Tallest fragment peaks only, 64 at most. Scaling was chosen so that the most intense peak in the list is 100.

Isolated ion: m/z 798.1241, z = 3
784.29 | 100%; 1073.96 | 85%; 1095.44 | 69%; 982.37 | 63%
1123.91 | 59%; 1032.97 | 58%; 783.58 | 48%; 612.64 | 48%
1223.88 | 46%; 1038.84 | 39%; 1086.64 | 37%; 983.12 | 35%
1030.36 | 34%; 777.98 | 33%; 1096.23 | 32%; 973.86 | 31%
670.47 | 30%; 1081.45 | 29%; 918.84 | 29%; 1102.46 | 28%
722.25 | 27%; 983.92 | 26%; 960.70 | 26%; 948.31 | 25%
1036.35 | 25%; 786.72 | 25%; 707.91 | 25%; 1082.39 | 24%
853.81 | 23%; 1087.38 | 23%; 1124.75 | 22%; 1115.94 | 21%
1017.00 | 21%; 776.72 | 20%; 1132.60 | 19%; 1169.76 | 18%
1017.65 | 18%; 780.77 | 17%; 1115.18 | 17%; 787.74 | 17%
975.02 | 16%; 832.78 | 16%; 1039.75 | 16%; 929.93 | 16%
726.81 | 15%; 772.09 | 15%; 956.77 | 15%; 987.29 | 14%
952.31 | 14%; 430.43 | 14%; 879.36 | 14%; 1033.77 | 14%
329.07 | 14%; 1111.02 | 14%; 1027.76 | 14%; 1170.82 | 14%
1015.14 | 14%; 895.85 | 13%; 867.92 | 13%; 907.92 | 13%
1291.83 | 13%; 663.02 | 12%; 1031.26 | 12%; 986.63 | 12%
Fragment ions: 430.43 y4, 956.77 y9, 1027.76 y10 +A, 1223.88 y12 +PV, 612.64 y12 2+, 663.02 y13 2+ +T, 918.84 y17 2+, 983.12 y18 2+ +E, 1032.97 y19 2+ +V, 329.07 b3 +[Carbamyl]-GEV, 1169.76 b10, 832.78 b15 2+, 982.37 b18 2+ +LGE, 1038.84 b19 2+ +L, 1095.44 b20 2+ +L, 1123.91 b21 2+ +G, 1170.82 b10 isotope
Call: [Carbamyl]-GEVVEELRLTPVAARLGELLGK [80%]
Neutral mass: 2391.350 Da

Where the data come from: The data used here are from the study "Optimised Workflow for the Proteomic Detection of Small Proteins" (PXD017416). The biological material was derived from Bacillus subtilis subsp. subtilis str. 168. It compares small protein enrichment on small-pore solid phase material, alternative proteases to trypsin (Lys-C, Arg-C, chymotrypsin) and a proteogenomic search database, and applies the protocol to cells grown under 14 conditions. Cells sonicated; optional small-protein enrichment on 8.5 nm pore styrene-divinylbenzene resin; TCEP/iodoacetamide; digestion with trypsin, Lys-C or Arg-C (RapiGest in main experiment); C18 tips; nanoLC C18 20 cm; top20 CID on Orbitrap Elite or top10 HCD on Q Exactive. Sample details: strain: 168 trp+; material: cells; extract: Lys-C digest; method: LTQ Orbitrap Elite, CID. The peptides come from proteins digested with trypsin. The experiment used CID for fragmentation. Fragments were measured at unit resolution, so match them within 0.5 m/z.